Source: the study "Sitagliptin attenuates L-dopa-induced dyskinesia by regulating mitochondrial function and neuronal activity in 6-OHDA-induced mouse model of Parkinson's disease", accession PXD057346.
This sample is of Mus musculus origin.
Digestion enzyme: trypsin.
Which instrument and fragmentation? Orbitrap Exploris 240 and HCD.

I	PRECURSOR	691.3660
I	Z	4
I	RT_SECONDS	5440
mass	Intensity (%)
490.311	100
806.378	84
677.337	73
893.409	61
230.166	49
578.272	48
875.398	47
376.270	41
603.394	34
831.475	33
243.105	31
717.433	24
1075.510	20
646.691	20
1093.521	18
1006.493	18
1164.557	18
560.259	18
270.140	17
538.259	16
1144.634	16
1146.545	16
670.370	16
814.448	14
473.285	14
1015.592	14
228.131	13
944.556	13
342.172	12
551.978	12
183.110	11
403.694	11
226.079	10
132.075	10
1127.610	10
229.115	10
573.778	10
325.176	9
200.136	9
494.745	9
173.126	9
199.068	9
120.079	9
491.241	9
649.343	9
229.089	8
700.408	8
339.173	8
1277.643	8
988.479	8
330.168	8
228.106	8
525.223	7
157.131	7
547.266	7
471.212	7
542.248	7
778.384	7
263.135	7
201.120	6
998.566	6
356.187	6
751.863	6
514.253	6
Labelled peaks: {"int. SL-CO": 173.126, "int. SL-H2O": 183.110, "int. IN-CO": 200.136, "int. SL": 201.120, "int. IN": 228.131, "int. NN": 229.089, "int. VE": 229.115, "intact tag": 230.166, "int. NQ": 243.105, "int. NQV": 342.172, "int. INQ": 356.187, "y(1)+": 376.270, "int. NQVE": 471.212, "y(2)-NH3+": 473.285, "y(2)+": 490.311, "b(2)+": 491.241, "b(3)-H2O+": 560.259, "b(3)+": 578.272, "y(3)+": 603.394, "a(4)+": 649.343, "b(4)+": 677.337, "y(4)-NH3+": 700.408, "y(4)+": 717.433, "a(5)+": 778.384, "b(5)+": 806.378, "y(5)-NH3+": 814.448, "y(5)+": 831.475, "b(6)-H2O+": 875.398, "b(6)+": 893.409, "y(6)+": 944.556, "b(7)-H2O+": 988.479, "y(7)-NH3+": 998.566, "b(7)+": 1006.493, "y(7)+": 1015.592, "b(8)-H2O+": 1075.510, "b(8)+": 1093.521, "y(8)-NH3+": 1127.610, "y(8)+": 1144.634, "b(9)-H2O+": 1146.545, "b(9)+": 1164.557, "b(10)+": 1277.643}
Candidate peptides:
  (tmt)-TC(cam)SVESLSAINQVEALNNLNK(tmt) (confidence 0.99)
Mods: a TMT 6/10/11-plex tag on the N-terminus, carbamidomethylation on C2 and a TMT 6/10/11-plex tag on K21
Molecular formula: C111[13C]8H202N30[15N]2O40S
Calculated mass: 2761.4686 Da
Precursor error: -12.2 ppm
Matched intensity: 81%
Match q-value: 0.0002
Observed mass: 2761.435 Da
Order not shown by the fragments: T1-C2, N11-V13